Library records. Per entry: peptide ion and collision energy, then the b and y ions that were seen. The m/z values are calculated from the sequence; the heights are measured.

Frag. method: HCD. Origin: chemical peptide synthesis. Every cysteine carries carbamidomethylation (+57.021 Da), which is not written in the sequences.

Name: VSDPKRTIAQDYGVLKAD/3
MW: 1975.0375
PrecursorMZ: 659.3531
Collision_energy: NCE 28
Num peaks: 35
134.045 110 y(1)
187.108 130 b(2)
205.082 290 y(2)
302.135 170 b(3)
333.177 440 y(3)
383.211 20 y(7)^2
392.719 20 b(7)^2
446.261 190 y(4)
449.261 70 b(8)^2
484.780 70 b(9)^2
504.753 30 y(9)^2
545.329 50 y(5)
548.809 100 b(10)^2
602.351 320 y(6)
606.323 639 b(11)^2
647.338 30 y(12)^2
687.854 180 b(12)^2
716.365 519 b(13)^2
725.388 30 y(13)^2
765.414 290 y(7)
765.899 999 b(14)^2
789.436 30 y(14)^2
822.441 889 b(15)^2
837.962 609 y(15)^2
880.441 160 y(8)
886.489 170 b(16)^2
895.476 160 y(16)^2
897.515 60 b(8)
938.992 230 y(17)^2
968.552 50 b(9)
1008.500 70 y(9)
1079.537 60 y(10)
1211.638 30 b(11)
1431.723 30 b(13)
1530.791 30 b(14)

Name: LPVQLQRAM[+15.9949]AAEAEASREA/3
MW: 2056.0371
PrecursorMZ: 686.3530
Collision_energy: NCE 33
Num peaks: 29
211.144 420 b(2)
310.213 110 b(3)
367.177 10 y(7)^2
375.199 20 y(3)
418.261 20 b(7)^2
438.271 150 b(4)
453.780 30 b(8)^2
462.231 90 y(4)
527.297 60 b(9)^2
533.268 250 y(5)
551.355 30 b(5)
562.816 60 b(10)^2
598.334 40 b(11)^2
662.310 190 y(6)
662.856 40 b(12)^2
689.823 120 y(13)^2
698.374 20 b(13)^2
733.348 340 y(7)
753.852 280 y(14)^2
762.896 10 b(14)^2
798.414 10 b(15)^2
810.394 549 y(15)^2
862.390 220 y(8)
874.423 999 y(16)^2
923.957 619 y(17)^2
933.427 120 y(9)
972.484 220 y(18)^2
1004.464 80 y(10)
1222.537 20 y(12)

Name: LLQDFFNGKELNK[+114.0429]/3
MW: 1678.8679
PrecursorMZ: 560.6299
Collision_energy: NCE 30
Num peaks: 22
227.175 999 b(2)
261.156 999 y(1)
355.234 180 b(3)
375.199 539 y(2)
401.725 70 y(6)^2
458.746 80 y(7)^2
470.261 100 b(4)
488.283 140 y(3)
532.282 120 b(9)^2
596.803 70 b(10)^2
605.814 110 y(9)^2
617.325 200 y(4)
663.328 240 y(10)^2
727.357 440 y(11)^2
745.420 250 y(5)
783.899 340 y(12)^2
802.442 609 y(6)
916.485 659 y(7)
1063.557 350 b(9)
1192.600 100 b(10)
1210.621 180 y(9)
1325.648 160 y(10)